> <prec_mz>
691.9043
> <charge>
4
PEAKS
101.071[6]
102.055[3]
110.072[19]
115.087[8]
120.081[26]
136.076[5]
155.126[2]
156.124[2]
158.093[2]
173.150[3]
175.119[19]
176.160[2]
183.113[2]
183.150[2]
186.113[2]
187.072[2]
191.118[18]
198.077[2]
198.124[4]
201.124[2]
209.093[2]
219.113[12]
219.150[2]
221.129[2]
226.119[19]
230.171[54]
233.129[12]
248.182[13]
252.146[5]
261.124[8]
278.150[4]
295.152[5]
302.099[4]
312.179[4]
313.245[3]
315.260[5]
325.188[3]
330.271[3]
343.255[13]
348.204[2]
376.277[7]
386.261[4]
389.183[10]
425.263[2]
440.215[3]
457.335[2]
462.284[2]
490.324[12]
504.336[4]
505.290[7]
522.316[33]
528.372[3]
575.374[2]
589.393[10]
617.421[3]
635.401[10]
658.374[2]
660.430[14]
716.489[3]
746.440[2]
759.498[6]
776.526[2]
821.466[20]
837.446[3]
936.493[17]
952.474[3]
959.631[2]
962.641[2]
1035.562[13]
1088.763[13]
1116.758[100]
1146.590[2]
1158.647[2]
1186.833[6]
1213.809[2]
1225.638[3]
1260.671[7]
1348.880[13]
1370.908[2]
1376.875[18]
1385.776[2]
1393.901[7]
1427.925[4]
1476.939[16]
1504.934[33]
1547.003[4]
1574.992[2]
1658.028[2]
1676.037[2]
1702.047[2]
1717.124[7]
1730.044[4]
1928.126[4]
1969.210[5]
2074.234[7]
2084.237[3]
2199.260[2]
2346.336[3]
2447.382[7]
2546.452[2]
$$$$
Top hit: [TMT6plex]-LFVAVK[TMT6plex]PYQPQVDGEIPLHR
Est. probability: 0.99
PTMs: a TMT 6/10/11-plex tag on the N-terminus and a TMT 6/10/11-plex tag on K6 | Error: +1.4 ppm | Backbone bonds with an ion: 17 of 19 | Species: Homo sapiens | Precursor neutral mass: 2763.588 Da
Fragment ions:
| m/z | ion |
|---|---|
| 175.119 | y1+ +R |
| 312.179 | y2+ +H |
| 425.263 | y3+ +L |
| 522.316 | y4+ +P |
| 635.401 | y5+ +I |
| 821.466 | y7+ +GE |
| 936.493 | y8+ +D |
| 1035.562 | y9+ +V |
| 1260.671 | y11+ +PQ |
| 343.255 | b1+ +[TMT6plex]-L |
| 490.324 | b2+ +F |
| 589.393 | b3+ +V |
| 660.430 | b4+ +A |
| 759.498 | b5+ +V |
| 1116.758 | b6+ +K[TMT6plex] |
| 1213.809 | b7+ +P |
| 1376.875 | b8+ +Y |
| 1504.934 | b9+ +Q |
| 1730.044 | b11+ +PQ |
| 158.093 | y1-NH3+ |
| 295.152 | y2-NH3+ |
| 505.290 | y4-NH3+ |
| 746.440 | y6-H2O+ |
| 1146.590 | y10-NH3+ |
| 315.260 | a1+ |
| 1088.763 | a6+ |
| 1348.880 | a8+ |
| 1476.939 | a9+ |
| 1702.047 | a11+ |
| 187.072 | int GE |
| 198.124 | int QP-CO |
| 226.119 | int QP |
| 233.129 | int PY-CO |
| 261.124 | int PY |
| 302.099 | int DGE |
| 325.188 | int PQV |
| 348.204 | int PLH |
| 389.183 | int PYQ |
| 440.215 | int PQVD |
| 457.335 | int VK[TMT6plex] |
| 528.372 | int AVK[TMT6plex] |
| 101.071 | imm. Q |
| 102.055 | imm. E |
| 110.072 | imm. H |
| 120.081 | imm. F |
| 136.076 | imm. Y |
| 230.171 | cleaved tag |

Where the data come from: Sample: Homo sapiens. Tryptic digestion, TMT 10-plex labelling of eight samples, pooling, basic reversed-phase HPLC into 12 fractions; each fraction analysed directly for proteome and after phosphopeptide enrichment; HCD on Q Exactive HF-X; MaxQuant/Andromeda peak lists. Digestion protease: trypsin. Data acquired on Q Exactive HF-X. Fragment m/z values are singly charged equivalents where a charge could be assigned, and as recorded otherwise.